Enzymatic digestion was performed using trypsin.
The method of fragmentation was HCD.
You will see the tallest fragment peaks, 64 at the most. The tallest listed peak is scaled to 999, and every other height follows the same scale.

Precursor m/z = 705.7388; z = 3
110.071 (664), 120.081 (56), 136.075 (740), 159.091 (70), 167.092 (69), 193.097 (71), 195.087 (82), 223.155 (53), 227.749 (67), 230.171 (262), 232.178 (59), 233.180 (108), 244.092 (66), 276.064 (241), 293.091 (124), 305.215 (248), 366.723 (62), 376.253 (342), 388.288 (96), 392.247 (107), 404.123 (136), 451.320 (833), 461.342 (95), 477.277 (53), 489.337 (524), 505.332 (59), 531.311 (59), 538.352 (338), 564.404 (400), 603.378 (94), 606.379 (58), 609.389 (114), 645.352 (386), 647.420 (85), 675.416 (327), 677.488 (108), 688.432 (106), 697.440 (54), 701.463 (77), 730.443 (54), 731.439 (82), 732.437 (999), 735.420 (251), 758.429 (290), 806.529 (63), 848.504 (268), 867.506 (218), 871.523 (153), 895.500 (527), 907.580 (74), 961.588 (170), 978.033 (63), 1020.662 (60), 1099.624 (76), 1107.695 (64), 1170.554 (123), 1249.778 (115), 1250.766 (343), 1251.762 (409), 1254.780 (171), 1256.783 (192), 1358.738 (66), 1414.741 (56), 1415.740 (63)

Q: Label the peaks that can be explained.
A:
110.071 → immonium H
305.215 → intact tag
451.320 → y1
531.311 → b2
564.404 → y2
645.352 → b3
701.463 → y3
730.443 → a4
758.429 → b4
871.523 → b5
1099.624 → b7
1414.741 → b10
1415.740 → b10+i

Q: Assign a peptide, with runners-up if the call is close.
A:
  [TMTpro]-PENILLDEEGHIK[TMTpro] (prob. 99%)